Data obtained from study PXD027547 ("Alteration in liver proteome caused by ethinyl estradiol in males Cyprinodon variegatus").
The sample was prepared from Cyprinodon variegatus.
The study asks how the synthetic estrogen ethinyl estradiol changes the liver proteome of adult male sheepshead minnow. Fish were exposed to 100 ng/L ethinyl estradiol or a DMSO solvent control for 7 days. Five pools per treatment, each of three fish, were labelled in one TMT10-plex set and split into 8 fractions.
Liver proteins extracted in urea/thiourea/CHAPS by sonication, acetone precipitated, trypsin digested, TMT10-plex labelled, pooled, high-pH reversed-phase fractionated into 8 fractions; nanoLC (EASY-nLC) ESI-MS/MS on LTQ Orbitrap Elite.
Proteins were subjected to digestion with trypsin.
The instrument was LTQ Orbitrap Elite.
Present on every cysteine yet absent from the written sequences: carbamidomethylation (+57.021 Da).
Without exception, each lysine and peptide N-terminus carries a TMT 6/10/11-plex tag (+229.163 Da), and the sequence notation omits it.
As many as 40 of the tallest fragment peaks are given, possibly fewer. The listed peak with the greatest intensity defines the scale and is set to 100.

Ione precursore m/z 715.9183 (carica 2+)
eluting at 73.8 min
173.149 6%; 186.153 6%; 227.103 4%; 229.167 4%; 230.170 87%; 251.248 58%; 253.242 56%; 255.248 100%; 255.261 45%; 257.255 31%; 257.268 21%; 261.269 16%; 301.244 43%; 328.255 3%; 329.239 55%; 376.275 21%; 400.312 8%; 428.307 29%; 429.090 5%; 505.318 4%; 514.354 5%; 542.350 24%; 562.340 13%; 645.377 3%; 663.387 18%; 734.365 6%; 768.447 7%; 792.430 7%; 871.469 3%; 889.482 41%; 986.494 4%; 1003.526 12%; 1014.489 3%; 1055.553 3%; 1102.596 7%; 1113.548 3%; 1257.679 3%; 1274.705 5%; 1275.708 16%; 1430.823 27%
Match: VVNPETGEK
How sure: 0.99
Calculated monoisotopic mass: 1429.8182 Da
Intensity explained: 52%
Cleavages seen: 8 of 8
Organism: Cyprinodon variegatus
Precursor neutral mass: 1429.822 Da
Residues whose order the peaks leave open: none
Matched peaks:
230.17 → cleaved tag
301.24 → a1
329.24 → b1
376.28 → y1
400.31 → a2
428.31 → b2
505.32 → y2
514.35 → a3
542.35 → b3
562.34 → y3
645.38 → y4-H2O
663.39 → y4
768.45 → b5
792.43 → y5
871.47 → y6-H2O
889.48 → y6
986.49 → y7-NH3
1003.53 → y7
1055.55 → b8
1102.60 → y8
1430.82 → precursor